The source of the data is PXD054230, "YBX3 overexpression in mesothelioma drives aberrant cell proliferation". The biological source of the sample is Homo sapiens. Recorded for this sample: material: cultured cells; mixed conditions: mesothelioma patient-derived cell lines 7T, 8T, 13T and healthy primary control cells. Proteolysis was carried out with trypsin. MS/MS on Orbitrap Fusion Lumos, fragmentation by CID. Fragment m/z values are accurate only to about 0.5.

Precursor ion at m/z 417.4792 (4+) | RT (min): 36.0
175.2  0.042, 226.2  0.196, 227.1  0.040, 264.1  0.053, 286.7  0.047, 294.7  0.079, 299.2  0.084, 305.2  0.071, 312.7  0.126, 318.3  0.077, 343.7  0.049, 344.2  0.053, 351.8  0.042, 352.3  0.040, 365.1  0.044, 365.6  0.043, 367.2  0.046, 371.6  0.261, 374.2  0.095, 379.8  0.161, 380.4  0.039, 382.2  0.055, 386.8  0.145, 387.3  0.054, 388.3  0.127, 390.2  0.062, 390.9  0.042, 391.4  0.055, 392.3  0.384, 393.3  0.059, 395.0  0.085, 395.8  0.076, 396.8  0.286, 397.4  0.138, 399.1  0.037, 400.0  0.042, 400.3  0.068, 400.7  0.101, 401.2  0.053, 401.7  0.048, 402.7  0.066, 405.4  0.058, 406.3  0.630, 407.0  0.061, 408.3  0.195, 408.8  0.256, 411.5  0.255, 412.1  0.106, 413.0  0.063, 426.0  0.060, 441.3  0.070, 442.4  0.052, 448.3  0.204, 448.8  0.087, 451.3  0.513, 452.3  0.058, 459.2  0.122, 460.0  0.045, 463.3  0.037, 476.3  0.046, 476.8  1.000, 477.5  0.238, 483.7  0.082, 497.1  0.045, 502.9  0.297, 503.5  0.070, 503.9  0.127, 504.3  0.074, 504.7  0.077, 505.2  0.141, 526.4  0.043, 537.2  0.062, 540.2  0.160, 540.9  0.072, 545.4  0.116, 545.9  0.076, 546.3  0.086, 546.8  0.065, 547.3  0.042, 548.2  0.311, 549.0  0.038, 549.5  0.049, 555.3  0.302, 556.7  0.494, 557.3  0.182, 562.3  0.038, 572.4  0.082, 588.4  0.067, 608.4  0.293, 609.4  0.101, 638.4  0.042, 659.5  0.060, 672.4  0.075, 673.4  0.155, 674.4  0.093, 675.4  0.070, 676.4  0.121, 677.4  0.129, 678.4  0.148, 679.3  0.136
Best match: (tmtpro)-SYC(cam)GHGIHK(tmtpro) - 99%
Modifications: a TMTpro tag on the N-terminus, carbamidomethylation on C3 and a TMTpro tag on K9 | Calculated monoisotopic mass: 1665.8906 Da | Mass error: -1.8 ppm | Share of listed intensity explained: 34% | From protein: Methionine aminopeptidase 1 (METAP1, P53582) | Location: 290-298 | Taxon: Homo sapiens | Observed mass: 1665.888 Da | Residues whose order the peaks leave open: none
Marked peaks:
379.8: y4^2
386.8: b4^2
392.3: b1
393.3: b1 M+1
406.3: b8^3
448.3: y5^2
451.3: y1
452.3: y1 M+1
476.8: y6^2
483.7: b6^2
540.2: b7^2
555.3: b2
556.7: y7^2
588.4: y2